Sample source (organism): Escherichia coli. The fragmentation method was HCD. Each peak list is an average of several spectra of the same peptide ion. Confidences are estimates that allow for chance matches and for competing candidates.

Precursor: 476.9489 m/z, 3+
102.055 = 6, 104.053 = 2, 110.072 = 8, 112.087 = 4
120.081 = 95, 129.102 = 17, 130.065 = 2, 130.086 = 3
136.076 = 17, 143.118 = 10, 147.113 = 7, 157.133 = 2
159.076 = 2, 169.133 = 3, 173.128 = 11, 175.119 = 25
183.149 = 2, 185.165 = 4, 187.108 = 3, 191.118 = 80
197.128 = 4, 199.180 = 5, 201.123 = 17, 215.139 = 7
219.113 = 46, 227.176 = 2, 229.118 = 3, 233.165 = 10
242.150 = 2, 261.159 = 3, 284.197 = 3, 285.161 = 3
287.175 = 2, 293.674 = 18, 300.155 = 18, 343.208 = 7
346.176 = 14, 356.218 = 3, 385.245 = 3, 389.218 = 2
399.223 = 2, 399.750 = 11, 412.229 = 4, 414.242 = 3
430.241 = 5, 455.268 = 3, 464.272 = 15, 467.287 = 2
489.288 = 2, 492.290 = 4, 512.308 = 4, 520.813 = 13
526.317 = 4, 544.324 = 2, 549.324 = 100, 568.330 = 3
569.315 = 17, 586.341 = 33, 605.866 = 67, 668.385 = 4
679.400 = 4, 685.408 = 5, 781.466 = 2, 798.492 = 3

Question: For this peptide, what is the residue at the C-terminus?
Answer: Arginine (R).

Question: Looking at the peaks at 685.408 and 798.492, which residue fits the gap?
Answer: Gap of 113.084 observed, consistent with residue mass 113.084 for leucine or isoleucine (L/I).

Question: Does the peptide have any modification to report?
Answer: No, nothing to report.

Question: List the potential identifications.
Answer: {"AFIGLELVPGTRR": "99%"}

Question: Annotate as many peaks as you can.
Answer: 102.06 = imm(E); 112.09 = imm(R-NH3); 120.08 = imm(F); 159.08 = int GT; 169.13 = int VP-CO; 175.12 = y1; 191.12 = a2; 197.13 = int VP; 219.11 = b2; 233.17 = int FI-CO; 261.16 = int FI; 284.20 = int IGL; 285.16 = y5-NH3^2; 293.67 = y5^2; 300.16 = int GLE; 343.21 = y6^2; 356.22 = int LEL; 389.22 = b4; 399.75 = y7^2; 412.23 = int PGTR; 455.27 = y8-H2O^2; 464.27 = y8^2; 489.29 = y4; 520.81 = y9^2; 549.32 = y10^2; 568.33 = y5-H2O; 569.32 = y5-NH3; 586.34 = y5; 605.87 = y11^2; 668.39 = y6-NH3; 679.40 = y12^2; 685.41 = y6; 781.47 = y7-NH3; 798.49 = y7

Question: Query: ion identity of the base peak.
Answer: The annotation at m/z 549.324 is y10^2, which stands for the last 10 residues (GLELVPGTRR), charge 2+.

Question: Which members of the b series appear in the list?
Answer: b2 and b4.

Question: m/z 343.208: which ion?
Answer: mz=343.208; ion=y6^2; description=the last 6 residues (VPGTRR), charge 2+

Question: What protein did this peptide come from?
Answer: Type I restriction enzyme EcoKI methylase subunit (hsdM, P08957), residues 211 to 223.